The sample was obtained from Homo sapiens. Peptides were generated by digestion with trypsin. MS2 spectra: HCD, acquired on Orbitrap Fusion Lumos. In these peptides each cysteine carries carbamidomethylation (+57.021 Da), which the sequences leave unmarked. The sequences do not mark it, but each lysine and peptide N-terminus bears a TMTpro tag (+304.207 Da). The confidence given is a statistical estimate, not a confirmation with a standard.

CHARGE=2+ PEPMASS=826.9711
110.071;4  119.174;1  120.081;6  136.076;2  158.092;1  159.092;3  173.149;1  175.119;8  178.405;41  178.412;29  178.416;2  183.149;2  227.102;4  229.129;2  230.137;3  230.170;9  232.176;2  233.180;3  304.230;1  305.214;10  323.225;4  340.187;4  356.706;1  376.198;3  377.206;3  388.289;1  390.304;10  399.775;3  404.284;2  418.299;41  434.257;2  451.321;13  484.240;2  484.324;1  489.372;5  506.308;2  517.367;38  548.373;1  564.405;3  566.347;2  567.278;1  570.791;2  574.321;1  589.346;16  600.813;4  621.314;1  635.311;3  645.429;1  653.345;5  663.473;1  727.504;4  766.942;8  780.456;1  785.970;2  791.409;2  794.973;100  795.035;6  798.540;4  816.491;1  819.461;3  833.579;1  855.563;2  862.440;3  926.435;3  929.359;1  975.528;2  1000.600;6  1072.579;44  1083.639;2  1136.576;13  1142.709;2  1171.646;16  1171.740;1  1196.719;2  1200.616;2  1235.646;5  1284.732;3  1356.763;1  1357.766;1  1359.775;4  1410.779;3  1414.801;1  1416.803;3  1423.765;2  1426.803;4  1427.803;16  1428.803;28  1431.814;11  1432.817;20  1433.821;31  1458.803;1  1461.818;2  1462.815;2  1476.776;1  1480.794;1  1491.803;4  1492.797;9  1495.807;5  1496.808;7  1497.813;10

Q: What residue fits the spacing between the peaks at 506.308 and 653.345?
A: The gap comes to 147.037. The residue that fits is methionine (M) with oxidation, residue mass 147.035.

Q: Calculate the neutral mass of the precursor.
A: From (m/z − 1.00728) × 2 we get 1651.928 Da.

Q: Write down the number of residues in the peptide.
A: Peptide length = 12 residues.

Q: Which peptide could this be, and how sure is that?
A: LVPLASDM[Oxidation]IFAR
Conf.: 0.99
Competing matches: none in contention

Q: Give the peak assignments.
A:
- 120.081: F immonium
- 158.092: y1-NH3
- 175.119: y1
- 229.129: y2-NH3
- 305.214: whole tag
- 376.198: y3-NH3
- 390.304: a1
- 418.299: b1
- 484.240: internal-PLASD
- 489.372: a2
- 506.308: y4
- 517.367: b2
- 589.346: y5-CH4SO
- 653.345: y5
- 727.504: b4
- 791.409: y7-CH4SO
- 794.973: p-CH4SO(2+)
- 798.540: b5
- 862.440: y8-CH4SO
- 926.435: y8
- 975.528: y9-CH4SO
- 1000.600: b7
- 1072.579: y10-CH4SO
- 1083.639: b8-CH4SO
- 1136.576: y10
- 1171.646: y11-CH4SO
- 1196.719: b9-CH4SO
- 1235.646: y11